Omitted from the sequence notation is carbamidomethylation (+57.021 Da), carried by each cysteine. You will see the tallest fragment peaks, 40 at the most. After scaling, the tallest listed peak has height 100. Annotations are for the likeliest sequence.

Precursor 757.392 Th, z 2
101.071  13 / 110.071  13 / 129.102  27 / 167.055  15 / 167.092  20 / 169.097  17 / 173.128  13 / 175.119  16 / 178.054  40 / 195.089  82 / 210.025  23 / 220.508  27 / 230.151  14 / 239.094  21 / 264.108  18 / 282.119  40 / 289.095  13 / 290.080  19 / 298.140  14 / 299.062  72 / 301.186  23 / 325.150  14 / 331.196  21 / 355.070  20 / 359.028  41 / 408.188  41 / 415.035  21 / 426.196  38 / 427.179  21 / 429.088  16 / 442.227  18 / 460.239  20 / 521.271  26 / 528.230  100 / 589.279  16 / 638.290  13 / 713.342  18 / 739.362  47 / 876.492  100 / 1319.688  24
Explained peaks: {"y1+": 175.12, "y7+": 876.49, "y11+": 1319.69, "b2+": 195.09, "b3+": 282.12, "b6+": 638.29, "b3-H2O+": 264.11, "a2+": 167.09, "immonium Q": 101.07, "immonium H": 110.07}
Peptide call: GHSLQDPYLNTLR, probability 0.90
Modifications: none
Theoretical neutral mass: 1512.7685 Da
Intensity explained: 29%
Bonds covered: 4 of 12
Observed mass: 1512.769 Da
Stretches of unproven order: G1-H2, L4-D6, P7-L12

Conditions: Enzyme: trypsin. MS used: Orbitrap Fusion. Fragment peaks have been charge-reduced to 1+ wherever their charge could be determined.